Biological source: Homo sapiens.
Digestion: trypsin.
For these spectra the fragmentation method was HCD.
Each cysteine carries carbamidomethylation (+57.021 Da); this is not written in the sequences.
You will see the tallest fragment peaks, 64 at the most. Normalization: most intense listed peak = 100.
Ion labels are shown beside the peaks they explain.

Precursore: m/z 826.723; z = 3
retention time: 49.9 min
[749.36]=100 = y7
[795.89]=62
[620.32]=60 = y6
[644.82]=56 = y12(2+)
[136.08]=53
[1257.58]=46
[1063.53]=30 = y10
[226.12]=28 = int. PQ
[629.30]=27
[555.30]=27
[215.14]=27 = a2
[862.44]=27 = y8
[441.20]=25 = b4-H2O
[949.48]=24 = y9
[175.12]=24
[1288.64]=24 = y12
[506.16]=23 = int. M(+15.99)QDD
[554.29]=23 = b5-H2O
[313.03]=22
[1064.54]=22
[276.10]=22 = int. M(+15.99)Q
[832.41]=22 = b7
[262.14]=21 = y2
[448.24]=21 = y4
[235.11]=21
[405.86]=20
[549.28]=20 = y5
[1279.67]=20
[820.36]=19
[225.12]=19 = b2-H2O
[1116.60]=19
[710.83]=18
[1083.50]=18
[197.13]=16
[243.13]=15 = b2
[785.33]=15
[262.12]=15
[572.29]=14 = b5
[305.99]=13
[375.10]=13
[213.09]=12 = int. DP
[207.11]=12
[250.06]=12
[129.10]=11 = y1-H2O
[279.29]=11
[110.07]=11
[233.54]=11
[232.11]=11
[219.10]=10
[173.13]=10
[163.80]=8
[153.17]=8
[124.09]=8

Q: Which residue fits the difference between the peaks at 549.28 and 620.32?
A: The interval measures 71.04 and matches alanine (A), residue mass 71.04.

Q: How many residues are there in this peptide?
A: The peptide has 22 residues.

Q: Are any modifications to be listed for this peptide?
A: Yes. Present: oxidation on M7.

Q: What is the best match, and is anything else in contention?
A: ELESLIM(+15.99)QDDPQNSIEATSVDK
Confidence in the match: very high

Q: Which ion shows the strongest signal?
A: What appears at m/z 749.36 is y7, namely the last 7 residues (EATSVDK), charge 1+.

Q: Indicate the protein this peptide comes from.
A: Parathyroid hormone 2 receptor (PTH2R, P49190), residues 209 to 230.

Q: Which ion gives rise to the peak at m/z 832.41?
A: The ion b7 gives the peak at m/z 832.41; it corresponds to the first 7 residues (ELESLIM), charge 1+.

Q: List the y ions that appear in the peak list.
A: y2, y4, y5, y6, y7, y8, y9, y10 and y12.